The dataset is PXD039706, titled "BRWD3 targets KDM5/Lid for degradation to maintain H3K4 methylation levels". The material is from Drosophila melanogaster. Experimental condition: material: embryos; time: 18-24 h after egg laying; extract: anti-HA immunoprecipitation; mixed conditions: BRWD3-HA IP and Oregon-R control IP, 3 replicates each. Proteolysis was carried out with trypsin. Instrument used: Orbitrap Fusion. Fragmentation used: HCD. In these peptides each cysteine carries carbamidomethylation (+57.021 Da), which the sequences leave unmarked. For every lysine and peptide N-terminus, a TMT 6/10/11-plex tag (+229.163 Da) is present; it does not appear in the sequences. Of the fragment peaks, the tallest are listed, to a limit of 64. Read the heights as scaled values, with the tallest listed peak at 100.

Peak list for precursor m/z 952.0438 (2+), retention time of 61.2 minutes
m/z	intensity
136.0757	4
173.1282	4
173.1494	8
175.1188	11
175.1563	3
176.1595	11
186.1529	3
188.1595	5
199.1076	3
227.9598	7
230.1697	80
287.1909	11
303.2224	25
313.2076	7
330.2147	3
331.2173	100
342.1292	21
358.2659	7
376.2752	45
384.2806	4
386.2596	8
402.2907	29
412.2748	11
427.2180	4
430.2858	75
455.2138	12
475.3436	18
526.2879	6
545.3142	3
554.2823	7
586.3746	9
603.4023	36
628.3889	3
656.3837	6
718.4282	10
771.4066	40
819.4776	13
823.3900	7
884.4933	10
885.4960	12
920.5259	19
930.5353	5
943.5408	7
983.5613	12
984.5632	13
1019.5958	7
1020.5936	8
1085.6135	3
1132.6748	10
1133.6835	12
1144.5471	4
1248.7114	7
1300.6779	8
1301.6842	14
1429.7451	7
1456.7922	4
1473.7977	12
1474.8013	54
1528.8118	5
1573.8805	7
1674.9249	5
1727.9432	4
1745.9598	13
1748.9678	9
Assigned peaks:
intact tag 230.1697
a1 303.2224
b1 331.2173
int. PED 342.1292
y1-H2O 358.2659
y1 376.2752
a2 402.2907
b2-H2O 412.2748
b2 430.2858
int. PEDL 455.2138
y2 475.3436
int. PEDLV 554.2823
y3-NH3 586.3746
y3 603.4023
a4 628.3889
b4 656.3837
y4 718.4282
b5 771.4066
y5 819.4776
b6 884.4933
y6 920.5259
b7 983.5613
b7 M+1 984.5632
y7 1019.5958
y7 M+1 1020.5936
y8 1132.6748
y8 M+1 1133.6835
b10 1300.6779
y11 1473.7977
Peptide: TVPEDLVTTDQVK
Confidence: 0.99
Modifications: only the fixed ones; Precursor error: +0.8 ppm; Intensity explained: 71%; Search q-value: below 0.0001; Protein match: Pre-mRNA-processing factor 19 (Prp19, Q7KLW9); Observed mass: 1902.073 Da; Residues the ladder does not order: P3-E4